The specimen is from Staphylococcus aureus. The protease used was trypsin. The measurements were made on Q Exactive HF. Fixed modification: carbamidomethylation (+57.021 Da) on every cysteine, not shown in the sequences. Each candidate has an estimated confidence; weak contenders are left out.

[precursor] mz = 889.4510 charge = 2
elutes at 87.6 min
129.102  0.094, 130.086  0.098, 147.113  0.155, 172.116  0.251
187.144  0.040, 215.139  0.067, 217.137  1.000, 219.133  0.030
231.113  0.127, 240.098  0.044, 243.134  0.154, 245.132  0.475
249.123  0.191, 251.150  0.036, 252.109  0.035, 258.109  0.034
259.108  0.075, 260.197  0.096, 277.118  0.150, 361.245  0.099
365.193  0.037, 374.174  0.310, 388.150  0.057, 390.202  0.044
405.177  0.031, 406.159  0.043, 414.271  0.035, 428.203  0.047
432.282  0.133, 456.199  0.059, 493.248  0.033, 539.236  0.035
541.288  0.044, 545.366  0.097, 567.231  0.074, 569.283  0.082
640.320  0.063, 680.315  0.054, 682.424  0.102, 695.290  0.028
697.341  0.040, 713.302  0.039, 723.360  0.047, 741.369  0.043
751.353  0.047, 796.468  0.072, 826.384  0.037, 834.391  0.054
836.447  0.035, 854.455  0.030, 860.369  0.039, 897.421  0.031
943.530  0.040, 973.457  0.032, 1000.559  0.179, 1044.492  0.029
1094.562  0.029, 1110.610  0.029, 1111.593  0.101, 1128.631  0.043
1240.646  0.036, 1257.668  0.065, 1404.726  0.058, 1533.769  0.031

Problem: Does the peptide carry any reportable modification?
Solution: Modifications to report: none.

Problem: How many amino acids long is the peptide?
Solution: A total of 15 residues.

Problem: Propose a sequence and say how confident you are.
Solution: MLEFEQGFNHLATLK [confident, 99%]

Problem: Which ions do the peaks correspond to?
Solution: 129.102 is y1-H2O+, 130.086 is y1-NH3+, 147.113 is y1+, 187.144 is internal TL-CO, 215.139 is internal TL, 217.137 is a2+, 240.098 is internal EQ-H2O, 243.134 is internal LE, 245.132 is b2+, 249.123 is internal EF-CO, 251.150 is internal HL, 252.109 is internal NH, 258.109 is internal EQ, 259.108 is internal EF-H2O, 260.197 is y2+, 277.118 is internal EF, 361.245 is y3+, 365.193 is internal NHL, 374.174 is b3+, 388.150 is internal EFE-H2O, 390.202 is internal LEF, 405.177 is internal FEQ, 406.159 is internal EFE, 414.271 is y4-H2O+, 432.282 is y4+, 456.199 is internal GFNH, 545.366 is y5+, 682.424 is y6+, 796.468 is y7+, 943.530 is y8+, 1000.559 is y9+, 1110.610 is y10-H2O+, 1111.593 is y10-NH3+, 1257.668 is y11+, 1404.726 is y12+, 1533.769 is y13+

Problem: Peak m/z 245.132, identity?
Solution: m/z 245.132 represents b2+, namely the first 2 residues (ML), charge 1+.